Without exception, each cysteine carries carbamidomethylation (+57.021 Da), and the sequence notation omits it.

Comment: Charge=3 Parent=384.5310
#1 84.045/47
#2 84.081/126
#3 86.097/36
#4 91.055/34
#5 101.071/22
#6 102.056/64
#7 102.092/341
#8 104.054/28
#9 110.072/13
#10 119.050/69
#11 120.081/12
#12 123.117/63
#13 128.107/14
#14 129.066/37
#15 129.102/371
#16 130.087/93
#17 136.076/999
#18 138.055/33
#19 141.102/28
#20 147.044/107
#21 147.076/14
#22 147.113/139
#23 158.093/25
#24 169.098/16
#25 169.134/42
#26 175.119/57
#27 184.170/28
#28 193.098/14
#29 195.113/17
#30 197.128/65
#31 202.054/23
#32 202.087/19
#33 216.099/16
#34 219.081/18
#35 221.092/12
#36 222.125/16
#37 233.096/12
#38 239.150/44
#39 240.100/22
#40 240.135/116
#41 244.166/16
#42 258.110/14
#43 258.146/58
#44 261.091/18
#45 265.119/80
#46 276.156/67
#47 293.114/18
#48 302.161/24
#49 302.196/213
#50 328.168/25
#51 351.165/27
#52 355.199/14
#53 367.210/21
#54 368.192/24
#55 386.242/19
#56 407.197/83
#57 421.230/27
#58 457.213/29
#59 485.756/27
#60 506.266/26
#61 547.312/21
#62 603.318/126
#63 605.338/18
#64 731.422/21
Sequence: YEQKPVMEK
Estimated confidence: 99%
Modified residues: none | Molecular formula: C51H82N12O16S | Theoretical neutral mass: 1150.5692 Da | Mass error: +1.7 ppm | Intensity explained: 63% | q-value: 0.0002 | Protein match: Vitellogenin-6 (vit-6, P18948) | Residues: 1323-1331 | Residues the ladder does not order: Y1-E2
Interpreted peaks:
* 84.045 = imm E-H2O
* 84.081 = imm K-NH3
* 101.071 = imm Q
* 102.056 = imm E
* 104.054 = imm M
* 129.102 = y1-H2O
* 130.087 = y1-NH3
* 136.076 = imm Y
* 147.113 = y1
* 169.134 = internal PV-CO
* 197.128 = internal PV
* 233.096 = internal ME-CO
* 240.100 = internal EQ-H2O
* 258.110 = internal EQ
* 258.146 = y2-H2O
* 261.091 = internal ME
* 265.119 = a2
* 276.156 = y2
* 293.114 = b2
* 302.161 = y5++
* 328.168 = internal PVM
* 407.197 = y3
* 421.230 = y7-H2O++
* 457.213 = internal PVME
* 485.756 = y8-H2O++
* 506.266 = y4
* 603.318 = y5
* 731.422 = y6

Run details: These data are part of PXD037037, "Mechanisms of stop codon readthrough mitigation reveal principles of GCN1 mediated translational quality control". Organisms in this study: Caenorhabditis elegans and Homo sapiens. Proteolytic enzyme: trypsin. Instrument and fragmentation method: Q Exactive HF, HCD.